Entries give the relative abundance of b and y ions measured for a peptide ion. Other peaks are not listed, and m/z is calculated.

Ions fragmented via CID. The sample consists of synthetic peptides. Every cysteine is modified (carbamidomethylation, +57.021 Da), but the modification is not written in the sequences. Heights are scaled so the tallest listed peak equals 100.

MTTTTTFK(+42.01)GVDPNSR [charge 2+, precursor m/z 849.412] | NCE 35
262.1510|1 <y2>
376.1939|1 <y3>
473.2467|92 <y4>
536.2385|2 <b5>
588.2736|90 <y5>
637.2861|2 <b6>
682.8439|4 <y12++>
687.3420|13 <y6>
733.3677|12 <y13++>
744.3635|100 <y7>
784.3546|7 <b7>
914.4690|48 <y8>
954.4601|16 <b8>
1011.4816|5 <b9>
1061.5375|30 <y9>
1110.5499|30 <b10>
1162.5851|27 <y10>
1225.5769|52 <b11>
1263.6328|12 <y11>
1364.6804|5 <y12>
1436.6726|2 <b13>
1465.7281|2 <y13>
1523.7046|2 <b14>

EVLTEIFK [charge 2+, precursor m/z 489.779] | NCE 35
147.1128|9 <y1>
229.1183|9 <b2>
294.1812|32 <y2>
319.1814|1 <y5++>
342.2024|5 <b3>
375.7234|40 <y6++>
407.2653|38 <y3>
425.2577|79 <y7++>
443.2500|7 <b4>
536.3079|100 <y4>
572.2926|1 <b5>
637.3555|84 <y5>
750.4396|26 <y6>
849.5081|2 <y7>

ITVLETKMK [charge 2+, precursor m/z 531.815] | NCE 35
215.1390|20 <b2>
278.1533|9 <y2>
314.2074|9 <b3>
375.2149|6 <y6++>
406.2483|6 <y3>
424.7491|64 <y7++>
427.2915|7 <b4>
458.7622|4 <b8++>
475.2730|70 <y8++>
507.2959|33 <y4>
556.3341|3 <b5>
636.3385|69 <y5>
657.3818|3 <b6>
749.4226|91 <y6>
785.4767|7 <b7>
848.4910|100 <y7>
916.5172|16 <b8>
949.5387|20 <y8>

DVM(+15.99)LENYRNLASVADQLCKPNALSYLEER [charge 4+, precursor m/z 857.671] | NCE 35
273.6477|1 <y4++>
304.1616|4 <y2>
355.1794|2 <y5++>
362.1380|2 <b3>
398.6954|3 <y6++>
433.2041|12 <y3>
455.2375|7 <y7++>
475.2221|2 <b4>
490.7560|2 <y8++>
493.9135|2 <y12+++>
519.2397|2 <b8++>
546.2882|15 <y4>
547.7775|7 <y9++>
574.2944|5 <y14+++>
576.2611|10 <b9++>
596.3038|22 <y10++>
604.2647|3 <b5>
612.6367|5 <y15+++>
632.8032|27 <b10++>
636.3157|6 <y16+++>
660.3513|21 <y11++>
668.3217|26 <b11++>
669.3386|12 <y17+++>
698.3492|8 <y18+++>
709.3515|29 <y5>
711.8377|19 <b12++>
718.3076|11 <b6>
722.0283|10 <y19+++>
740.3666|65 <y12++>
746.3611|7 <b19+++>
759.7230|6 <y20+++>
761.3719|15 <b13++>
778.7121|8 <b20+++>
796.3835|79 <y6>
797.7373|56 <y21+++>
816.7264|9 <b21+++>
840.4054|100 <b22+++>
849.7710|13 <y22+++>
878.1001|9 <b23+++>
881.3710|22 <b7>
904.1254|5 <y23+++>
907.1108|11 <b24+++>
909.4677|46 <y7>
918.4515|75 <y15++>
942.1397|15 <y24+++>
953.9700|84 <y16++>
961.4652|8 <b25+++>
974.9753|28 <b17++>
980.5048|13 <y8>
985.1539|10 <y25+++>
1003.5042|11 <y17++>
1022.8486|21 <y26+++>
1037.4720|9 <b8>
1047.0203|34 <y18++>
1054.9906|15 <b18++>
1071.8605|17 <y27+++>
1082.5388|26 <y19++>
1094.5476|2 <y9>
1104.8832|4 <y28+++>
1119.0381|21 <b19++>
1139.0808|5 <y20++>
1151.5150|8 <b9>
1167.5645|3 <b20++>
1191.6005|11 <y10>
1196.1023|5 <y21++>
1224.5859|2 <b21++>
1260.1045|23 <b22++>
1264.5990|2 <b10>
1316.6465|6 <b23++>
1319.6954|3 <y11>
1335.6361|6 <b11>
1360.1626|2 <b24++>
1422.6682|2 <b12>
1521.7366|6 <b13>
1592.8101|2 <y13>

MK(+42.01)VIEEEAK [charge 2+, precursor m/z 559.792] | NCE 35
218.1499|4 <y2>
302.1533|43 <b2>
303.1425|4 <y5++>
347.1925|3 <y3>
401.2217|32 <b3>
476.2351|9 <y4>
486.7390|26 <b8++>
494.2715|11 <y8++>
514.3058|7 <b4>
605.2777|15 <y5>
643.3484|3 <b5>
718.3618|51 <y6>
772.3909|2 <b6>
817.4302|100 <y7>
901.4335|6 <b7>
972.4706|6 <b8>
987.5357|4 <y8>

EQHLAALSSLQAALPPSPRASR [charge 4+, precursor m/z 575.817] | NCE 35
175.1190|2 <y1>
225.1295|1 <y6+++>
258.1085|1 <b2>
262.1510|1 <y2>
290.1479|2 <b5++>
325.6665|1 <b6++>
337.1906|1 <y6++>
374.8841|2 <y11+++>
382.2085|2 <b7++>
385.7170|2 <y7++>
395.1674|2 <b3>
417.5703|6 <y12+++>
425.7245|3 <b8++>
434.2434|92 <y8++>
455.2650|10 <y13+++>
469.2405|5 <b9++>
484.2757|3 <y14+++>
489.2892|4 <y4>
490.7854|25 <y9++>
508.2514|7 <b4>
513.2864|6 <y15+++>
526.3040|73 <y10++>
550.9810|4 <y16+++>
561.8226|100 <y11++>
586.3420|2 <y5>
589.8118|16 <b11++>
598.3391|2 <y18+++>
625.8518|85 <y12++>
636.0338|3 <y19+++>
650.3256|3 <b6>
656.6935|3 <b19+++>
660.8489|28 <b13++>
673.3740|3 <y6>
681.7201|4 <y20+++>
682.3939|7 <y13++>
709.3833|7 <b21+++>
717.3910|21 <b14++>
724.4063|4 <y21+++>
725.9099|4 <y14++>
763.4097|8 <b7>
765.9174|2 <b15++>
769.4259|4 <y15++>
770.4268|3 <y7>
814.4437|5 <b16++>
850.4418|2 <b8>
937.4738|3 <b9>
1022.0765|1 <y20++>
1050.5579|1 <b10>